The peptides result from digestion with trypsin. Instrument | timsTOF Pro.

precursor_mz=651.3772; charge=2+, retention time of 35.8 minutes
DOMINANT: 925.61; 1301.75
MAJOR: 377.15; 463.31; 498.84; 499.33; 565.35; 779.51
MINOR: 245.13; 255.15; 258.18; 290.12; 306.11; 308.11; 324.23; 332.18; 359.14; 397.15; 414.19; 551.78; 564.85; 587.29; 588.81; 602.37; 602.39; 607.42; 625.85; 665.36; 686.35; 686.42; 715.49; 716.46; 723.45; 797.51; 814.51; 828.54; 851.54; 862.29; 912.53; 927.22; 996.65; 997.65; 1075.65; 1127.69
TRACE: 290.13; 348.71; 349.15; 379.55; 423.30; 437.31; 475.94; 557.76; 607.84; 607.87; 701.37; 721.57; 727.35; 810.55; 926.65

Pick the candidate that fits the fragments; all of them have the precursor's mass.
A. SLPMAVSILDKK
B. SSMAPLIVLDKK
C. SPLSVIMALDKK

SSMAPLIVLDKK (B). The b and y ion matches total 3 for A, 11 for B and 2 for C.

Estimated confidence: 0.99
Peak identities: y2-NH3 258.18, b3 306.11, PLI internal 324.23, b4-H2O 359.14, b4 377.15, PLIV internal 423.30, y8++ 463.31, y9++ 498.84, b6 587.29, y5 602.39, y11++ 607.87, y6 715.49, y7-H2O 810.55, y7 828.54, b9 912.53, y8 925.61, y9 996.65, y9 isotope 997.65, y10 1127.69, prec 1301.75